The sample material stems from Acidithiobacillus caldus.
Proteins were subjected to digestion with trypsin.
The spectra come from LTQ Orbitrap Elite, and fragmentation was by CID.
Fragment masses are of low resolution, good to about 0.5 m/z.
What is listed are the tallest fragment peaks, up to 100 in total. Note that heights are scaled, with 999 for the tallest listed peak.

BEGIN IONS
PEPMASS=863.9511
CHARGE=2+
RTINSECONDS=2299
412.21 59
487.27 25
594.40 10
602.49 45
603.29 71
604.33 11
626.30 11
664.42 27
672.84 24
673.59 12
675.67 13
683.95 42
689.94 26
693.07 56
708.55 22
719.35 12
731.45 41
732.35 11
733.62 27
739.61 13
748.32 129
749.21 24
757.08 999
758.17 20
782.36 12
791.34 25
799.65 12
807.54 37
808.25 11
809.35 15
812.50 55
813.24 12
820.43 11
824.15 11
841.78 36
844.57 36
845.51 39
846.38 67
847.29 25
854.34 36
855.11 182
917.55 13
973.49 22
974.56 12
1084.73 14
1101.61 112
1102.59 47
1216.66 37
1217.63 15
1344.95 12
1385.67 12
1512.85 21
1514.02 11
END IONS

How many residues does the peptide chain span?
14 residues.

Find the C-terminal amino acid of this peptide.
K = lysine.

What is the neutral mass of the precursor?
M = (m/z − 1.00728) × 2 = 1725.888 Da.

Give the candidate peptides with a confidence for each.
LTPAQDQELQNWRK 99%

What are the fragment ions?
487.27	y7++
603.29	y4
604.33	y4 isotope
672.84	y10++
708.55	y11++
731.45	y5
732.35	y5 isotope
748.32	y12-H2O++ or y12-NH3++
757.08	y12++
807.54	y13++
844.57	y6
855.11	p-H2O++
973.49	y7
974.56	y7 isotope
1101.61	y8
1102.59	y8 isotope
1216.66	y9
1217.63	y9 isotope
1512.85	y12
1514.02	y12 isotope

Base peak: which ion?
The ion observed at m/z 757.08 is y12++. It represents the last 12 residues (PAQDQELQNWRK), charge 2+.

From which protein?
Periplasmic heavy metal sensor (BAE30_13865, A0A1E7YSX4), residues 86 to 99 (shared; other genes: 1).